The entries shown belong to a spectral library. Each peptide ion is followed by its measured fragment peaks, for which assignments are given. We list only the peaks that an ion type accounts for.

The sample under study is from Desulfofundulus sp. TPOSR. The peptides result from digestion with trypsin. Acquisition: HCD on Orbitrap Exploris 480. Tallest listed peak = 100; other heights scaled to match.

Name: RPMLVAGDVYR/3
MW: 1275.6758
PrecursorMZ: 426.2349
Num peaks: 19
104.053 13 Imm-M
129.066 6 internal AG
136.076 37 Imm-Y
175.119 25 y1
244.094 7 internal AGD
254.164 10 b2
321.157 8 y2-NH3
338.184 21 y2
385.205 28 b3
437.252 39 y3
470.293 40 a4
498.288 100 b4
552.278 20 y4
569.362 40 a5
597.355 60 b5
609.301 79 y5
668.393 8 b6
680.338 77 y6
779.407 9 y7
Chance of being right: 99%